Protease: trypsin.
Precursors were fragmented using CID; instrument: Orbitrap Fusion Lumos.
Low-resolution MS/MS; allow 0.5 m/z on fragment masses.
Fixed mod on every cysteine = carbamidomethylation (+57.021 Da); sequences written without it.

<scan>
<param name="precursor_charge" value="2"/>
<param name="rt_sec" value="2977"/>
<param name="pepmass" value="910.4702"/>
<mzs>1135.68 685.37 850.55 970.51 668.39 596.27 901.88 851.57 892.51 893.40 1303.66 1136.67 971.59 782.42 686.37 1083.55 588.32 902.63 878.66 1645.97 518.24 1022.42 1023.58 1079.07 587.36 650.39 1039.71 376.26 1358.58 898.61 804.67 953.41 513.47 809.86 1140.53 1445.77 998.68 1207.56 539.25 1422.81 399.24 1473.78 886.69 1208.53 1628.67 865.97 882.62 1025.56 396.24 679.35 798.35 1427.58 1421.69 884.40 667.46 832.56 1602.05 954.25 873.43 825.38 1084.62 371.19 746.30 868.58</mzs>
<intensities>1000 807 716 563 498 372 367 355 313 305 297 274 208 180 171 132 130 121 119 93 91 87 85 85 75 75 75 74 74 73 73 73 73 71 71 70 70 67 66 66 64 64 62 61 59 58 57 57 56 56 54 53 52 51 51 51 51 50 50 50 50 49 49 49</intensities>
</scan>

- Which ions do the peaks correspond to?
  y7	850.55
y9 +GD	1022.42
y10 +L	1135.68
y13 +NGD	1421.69
b3 +RLE	399.24
b4 +N	513.47
b6 +GD	685.37
b7 +L	798.35
b9 +GD	970.51
b10 +L	1083.55
b13 +YQV	1473.78
b15 +AT	1645.97
b6-H2O	667.46
b6-NH3	668.39
b9-NH3	953.41
a3	371.19
a13	1445.77
precursor-H2O^2	901.88
b6 13C	686.37
y7 13C	851.57
b9-NH3 13C	954.25
b9 13C	971.59
b10 13C	1084.62
y10 13C	1136.67

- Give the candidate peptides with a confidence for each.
  RLENGDLGDLYQVATR, probability 0.99